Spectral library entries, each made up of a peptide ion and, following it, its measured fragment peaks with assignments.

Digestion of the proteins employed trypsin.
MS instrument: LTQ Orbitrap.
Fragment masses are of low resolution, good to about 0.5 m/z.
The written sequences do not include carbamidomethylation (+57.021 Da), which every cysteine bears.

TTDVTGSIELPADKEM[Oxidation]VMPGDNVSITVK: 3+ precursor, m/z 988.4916
{347.16, 0.03} <y3>
{515.44, 0.12} <y10²⁺>
{580.59, 0.04} <y11²⁺>
{757.24, 0.04} <b8-H2O>
{760.42, 0.03} <y7>
{775.18, 0.03} <b8>
{787.14, 0.03}
{852.89, 0.06} <b16²⁺>
{853.73, 0.04}
{884.42, 0.04}
{885.58, 0.03}
{888.43, 0.03}
{893.40, 0.09} <b17-H2O²⁺>
{894.29, 0.05}
{902.55, 0.45} <b17²⁺>
{903.55, 0.11}
{918.24, 0.07}
{919.19, 0.05}
{935.93, 0.03}
{949.97, 0.12}
{951.03, 0.08}
{954.26, 0.07}
{959.04, 0.41} <b18-H2O²⁺>
{959.97, 0.15}
{961.41, 0.03}
{967.71, 0.64} <b18²⁺>
{968.32, 0.59}
{969.02, 0.48}
{970.68, 0.04}
{971.57, 0.03}
{972.71, 0.04}
{974.16, 0.34} <y18²⁺>
{975.11, 0.10}
{978.39, 0.08}
{979.73, 0.07}
{980.39, 0.07}
{999.37, 0.05} <b10-H2O>
{1017.13, 0.12} <b10>
{1029.34, 1.00} <y10>
{1030.38, 0.55}
{1031.32, 0.18}
{1032.32, 0.03}
{1095.49, 0.23} <y20²⁺>
{1151.63, 0.05} <y21²⁺>
{1152.52, 0.03}
{1160.30, 0.18} <y11>
{1161.40, 0.10} <y11 M+1>
{1209.09, 0.06} <b23²⁺>
{1210.03, 0.04}
{1223.63, 0.07} <y23²⁺>
{1224.66, 0.08}
{1259.24, 0.05}
{1260.37, 0.03}
{1274.25, 0.08} <y24²⁺>
{1275.07, 0.06}
{1299.69, 0.03}
{1300.34, 0.04} <b13>
{1309.15, 0.14} <b25²⁺>
{1310.04, 0.09}
{1399.73, 0.03}
{1409.29, 0.09} <b27²⁺>
{1410.17, 0.06}
{1934.39, 0.05}
{1935.50, 0.03}
Confidence in the match: 99%

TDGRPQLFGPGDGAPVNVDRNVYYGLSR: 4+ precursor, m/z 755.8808
{388.24, 0.04}
{458.28, 0.13} <b8²⁺>
{486.60, 0.06}
{535.32, 0.05} <b10²⁺>
{551.40, 0.11} <y14³⁺>
{563.68, 0.04}
{586.23, 0.17}
{587.35, 0.08}
{604.45, 0.06}
{621.15, 0.07}
{621.95, 0.09}
{640.03, 0.05}
{649.99, 0.07} <b13²⁺>
{661.84, 0.16}
{662.52, 0.09}
{667.97, 0.08}
{668.99, 0.05}
{676.46, 0.08} <b14-H2O²⁺>
{677.67, 0.14}
{684.11, 1.00} <b20³⁺ or y19³⁺>
{685.54, 0.34} <b14²⁺>
{686.53, 0.08}
{696.89, 0.12}
{697.81, 0.08}
{702.82, 0.53} <y20³⁺>
{703.74, 0.19}
{733.93, 0.05} <b15²⁺>
{737.45, 0.13}
{738.50, 0.10}
{743.61, 0.06}
{744.45, 0.07}
{745.52, 0.06}
{746.24, 0.22}
{747.17, 0.09}
{747.96, 0.05}
{768.37, 0.06} <b7>
{826.64, 0.68} <y14²⁺>
{827.66, 0.15}
{845.72, 0.05}
{862.18, 0.06} <y15²⁺>
{863.41, 0.10}
{864.64, 0.10}
{872.62, 0.05}
{890.63, 0.36} <y16²⁺>
{891.59, 0.15}
{915.40, 0.21} <b8>
{916.33, 0.10} <b8 M+1>
{935.59, 0.14} <y26³⁺>
{936.34, 0.07}
{948.19, 0.17} <y17²⁺>
{949.16, 0.06}
{972.30, 0.27} <b9>
{973.30, 0.15} <b9 M+1>
{974.35, 0.05}
{976.52, 0.06} <y18²⁺>
{1025.14, 0.28} <y19²⁺>
{1026.07, 0.13}
{1026.84, 0.05}
{1027.54, 0.07}
{1053.68, 0.33} <y20²⁺>
{1054.57, 0.16}
{1127.13, 0.06} <y21²⁺>
{1128.19, 0.05}
{1139.36, 0.06}
Confidence in the match: 99%